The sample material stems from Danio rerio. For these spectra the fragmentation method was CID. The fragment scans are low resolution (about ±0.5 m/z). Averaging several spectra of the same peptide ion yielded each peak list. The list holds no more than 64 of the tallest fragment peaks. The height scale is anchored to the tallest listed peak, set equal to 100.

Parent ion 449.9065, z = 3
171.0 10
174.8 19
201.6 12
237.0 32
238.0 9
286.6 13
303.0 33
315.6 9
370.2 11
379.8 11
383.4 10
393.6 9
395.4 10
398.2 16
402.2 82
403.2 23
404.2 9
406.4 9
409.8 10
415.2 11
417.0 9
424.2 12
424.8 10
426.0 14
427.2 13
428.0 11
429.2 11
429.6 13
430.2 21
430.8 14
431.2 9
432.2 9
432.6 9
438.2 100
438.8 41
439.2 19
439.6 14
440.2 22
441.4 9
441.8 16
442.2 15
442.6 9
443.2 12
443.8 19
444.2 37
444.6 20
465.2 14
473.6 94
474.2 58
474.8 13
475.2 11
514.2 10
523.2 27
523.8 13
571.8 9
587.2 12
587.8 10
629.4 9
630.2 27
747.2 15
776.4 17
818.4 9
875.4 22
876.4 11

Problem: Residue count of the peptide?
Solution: It has 12 residues.

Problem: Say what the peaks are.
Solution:
- 237.0: y4++
- 303.0: y2
- 402.2: y3
- 403.2: y3 iso1
- 438.2: b8++
- 444.2: prec-H2O+++
- 473.6: b9++
- 523.2: b10++
- 587.2: b11++
- 629.4: y6
- 776.4: b7
- 875.4: b8
- 876.4: b8 iso1

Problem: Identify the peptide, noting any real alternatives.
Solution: KLM(+15.99)QDSGVAVQR (secure)

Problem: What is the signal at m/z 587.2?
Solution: Identity of m/z 587.2: b11++ - the first 11 residues (KLMQDSGVAVQ), charge 2+.

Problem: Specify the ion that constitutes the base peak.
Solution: The peak at m/z 438.2 is assigned to b8++, which represents the first 8 residues (KLMQDSGV), charge 2+.

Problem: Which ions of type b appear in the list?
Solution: b7, b8, b9, b10 and b11.

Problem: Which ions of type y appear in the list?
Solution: y2, y3, y4 and y6.